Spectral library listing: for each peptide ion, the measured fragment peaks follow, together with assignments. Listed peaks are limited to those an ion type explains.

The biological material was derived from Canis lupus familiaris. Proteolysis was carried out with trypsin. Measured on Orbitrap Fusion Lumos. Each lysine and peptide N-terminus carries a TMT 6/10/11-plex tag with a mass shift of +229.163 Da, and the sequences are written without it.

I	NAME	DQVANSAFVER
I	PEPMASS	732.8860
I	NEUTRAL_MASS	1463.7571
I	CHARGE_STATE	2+
m/z | Int. % | Annotation
120.0805 | 27 | immonium F
158.0921 | 9 | y1-17
175.1186 | 91 | y1
230.1700 | 93 | intact tag
287.1348 | 25 | y2-17
304.1616 | 9 | y2
345.1972 | 88 | b1
386.2038 | 14 | y3-17
445.2606 | 29 | a2
473.2557 | 80 | b2
544.3296 | 31 | a3
550.2979 | 11 | y4
572.3242 | 62 | b3
615.3682 | 11 | a4
621.3348 | 14 | y5
643.3612 | 47 | b4
708.3679 | 17 | y6
757.4045 | 38 | b5
805.3831 | 10 | y7-17
816.4437 | 10 | a6
822.4117 | 27 | y7
826.4270 | 22 | b6-18
844.4360 | 44 | b6
887.4777 | 13 | a7
893.4507 | 67 | y8
897.4639 | 17 | b7-18
898.4462 | 9 | b7-17
915.4736 | 80 | b7
992.5156 | 38 | y9
1034.5483 | 13 | a8
1062.5433 | 59 | b8
1102.5603 | 9 | y10-18
1103.5509 | 21 | y10-17
1120.5754 | 100 | y10
1161.6112 | 16 | b9
1290.6509 | 17 | b10
Confidence: 99%

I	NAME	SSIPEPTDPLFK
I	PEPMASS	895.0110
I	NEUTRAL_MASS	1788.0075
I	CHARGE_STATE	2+
m/z | Int. % | Annotation
199.1077 | 4 | internal PT
227.1030 | 5 | internal PE
230.1703 | 35 | intact tag
289.2076 | 4 | a1
296.1248 | 3 | internal PTD-18
314.1347 | 9 | internal PTD
317.2024 | 14 | b1
376.2399 | 10 | a2
376.2760 | 24 | y1
386.2240 | 9 | b2-18
404.2349 | 65 | b2
489.3244 | 42 | a3
499.3093 | 3 | b3-18
517.3197 | 44 | b3
523.3452 | 22 | y2
523.8093 | 3 | y7^2
524.2711 | 3 | internal PTDPL
540.2308 | 6 | internal PEPTD
636.4298 | 3 | y3
715.4183 | 7 | a5
733.4827 | 100 | y4
743.4161 | 18 | b5
848.5150 | 4 | y5
886.0092 | 4 | precursor-18^2
1046.6115 | 22 | y7
1056.5455 | 20 | b8
1272.7106 | 18 | y9
Confidence: 99%

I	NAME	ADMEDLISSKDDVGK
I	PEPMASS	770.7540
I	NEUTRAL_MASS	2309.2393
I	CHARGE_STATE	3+
m/z | Int. % | Annotation
230.1701 | 100 | intact tag
273.2124 | 11 | a1
301.2070 | 17 | b1
376.1157 | 7 | internal DME
376.2759 | 29 | y1
416.2343 | 48 | b2
433.2974 | 16 | y2
532.3666 | 31 | y3
547.2766 | 11 | b3
765.0839 | 9 | precursor-17^3
791.3457 | 56 | b5
832.4409 | 11 | b11^2
904.4308 | 23 | b6
1017.5203 | 9 | b7
1119.6783 | 12 | y6
1293.7404 | 14 | y8
1519.9049 | 23 | y10
1778.8915 | 20 | b12
1895.0237 | 11 | y13
Confidence: 99%